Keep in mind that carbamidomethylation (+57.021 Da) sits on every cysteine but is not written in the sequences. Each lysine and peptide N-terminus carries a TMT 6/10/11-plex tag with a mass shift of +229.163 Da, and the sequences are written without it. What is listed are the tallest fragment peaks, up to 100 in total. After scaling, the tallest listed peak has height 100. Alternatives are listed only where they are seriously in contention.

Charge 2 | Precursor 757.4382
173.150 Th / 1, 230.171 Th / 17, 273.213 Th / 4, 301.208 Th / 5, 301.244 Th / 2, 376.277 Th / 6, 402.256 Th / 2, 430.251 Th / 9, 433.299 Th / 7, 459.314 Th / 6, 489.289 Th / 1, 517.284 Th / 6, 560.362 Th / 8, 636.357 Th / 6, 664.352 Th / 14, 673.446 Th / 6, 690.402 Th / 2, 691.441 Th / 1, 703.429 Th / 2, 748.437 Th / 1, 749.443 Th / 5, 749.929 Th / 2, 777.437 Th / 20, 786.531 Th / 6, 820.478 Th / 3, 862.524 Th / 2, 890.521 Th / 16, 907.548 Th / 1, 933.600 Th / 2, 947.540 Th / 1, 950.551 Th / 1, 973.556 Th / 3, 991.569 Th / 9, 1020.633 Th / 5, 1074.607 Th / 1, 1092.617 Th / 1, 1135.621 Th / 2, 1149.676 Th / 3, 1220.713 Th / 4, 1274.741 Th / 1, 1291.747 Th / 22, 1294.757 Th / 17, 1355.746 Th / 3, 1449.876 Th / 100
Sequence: AESFLLTM[Oxidation]K (almost certain, 99%)
Formula: C63[13C]8H118N12[15N]2O19S
Theoretical neutral mass: 1512.8627 Da
Matched intensity: 48%
Protein: UDP-glucuronosyltransferase 3A1 (Ugt3a1, Q3UP75)
Protein positions: 417-425
Measured neutral mass: 1512.862 Da
Interpreted peaks: {"230.171": "intact tag", "273.213": "a1", "301.208": "b1", "376.277": "y1", "402.256": "a2", "430.251": "b2", "459.314": "y2-CH4SO", "489.289": "a3", "517.284": "b3", "560.362": "y3-CH4SO", "636.357": "a4", "664.352": "b4", "673.446": "y4-CH4SO", "748.437": "precursor-H2O^2", "749.443": "a5", "777.437": "b5", "786.531": "y5-CH4SO", "862.524": "a6", "890.521": "b6", "933.600": "y6-CH4SO", "973.556": "b7-H2O", "991.569": "b7", "1020.633": "y7-CH4SO", "1074.607": "b8-CH4SO", "1149.676": "y8-CH4SO"}

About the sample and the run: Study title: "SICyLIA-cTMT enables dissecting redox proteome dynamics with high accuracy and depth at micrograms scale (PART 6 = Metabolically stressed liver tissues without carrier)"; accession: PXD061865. The origin of the sample is Mus musculus. The sample: strain: C57BL/6J background; material: liver; tmt channels: wild type and ob/ob mouse livers. Proteins were cut into peptides with trypsin. These spectra were measured on Orbitrap Fusion Lumos. These are deconvoluted peaks, so an ion of higher charge, the precursor included, can appear at its 1+ m/z.